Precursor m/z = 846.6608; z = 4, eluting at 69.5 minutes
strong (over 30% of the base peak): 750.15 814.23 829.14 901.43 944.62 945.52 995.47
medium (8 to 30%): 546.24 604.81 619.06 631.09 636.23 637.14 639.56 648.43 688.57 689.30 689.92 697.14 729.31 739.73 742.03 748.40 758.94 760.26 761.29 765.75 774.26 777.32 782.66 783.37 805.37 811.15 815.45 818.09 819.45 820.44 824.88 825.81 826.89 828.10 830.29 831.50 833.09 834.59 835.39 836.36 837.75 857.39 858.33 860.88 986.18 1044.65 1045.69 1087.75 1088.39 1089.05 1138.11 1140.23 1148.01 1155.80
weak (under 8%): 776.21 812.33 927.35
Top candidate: QSSGLYSLSSVVSVTSSSQPVTC(+45.99)N(+0.98)VAHPATNTK, 35%; else QSSGLYSLSSVVSVTSSSQ(+0.98)PVTC(+45.99)NVAHPATNTK, 20%; else QSSGLYSLSSVVSVTSSSQPVTC(+45.99)NVAHPATN(+0.98)TK, 15%; else QSSGLYSLSSVVSVTSSSQPVTC(+45.99)NVAHPATNTK isolated at M+1, 15%
Neutral mass: 3382.614 Da
Peak labels (best match): 901.43 [y17²⁺] | 944.62 [y18²⁺] | 995.47 [y19²⁺] | 1138.11 [y22²⁺] | 636.23 [b6] | 835.39 [b17²⁺]

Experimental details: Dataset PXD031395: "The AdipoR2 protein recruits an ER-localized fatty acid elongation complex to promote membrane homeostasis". Species in the dataset: Caenorhabditis elegans and Homo sapiens. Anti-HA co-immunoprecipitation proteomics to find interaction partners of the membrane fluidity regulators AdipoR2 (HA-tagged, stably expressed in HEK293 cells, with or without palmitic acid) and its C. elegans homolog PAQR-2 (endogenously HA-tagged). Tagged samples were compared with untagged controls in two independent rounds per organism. Sample details: material: whole worms; extract: anti-HA immunoprecipitate; method: Orbitrap Fusion, CID ion trap. The proteins were cleaved with trypsin. Fragmentation = CID. Fragment m/z values are accurate only to about 0.5.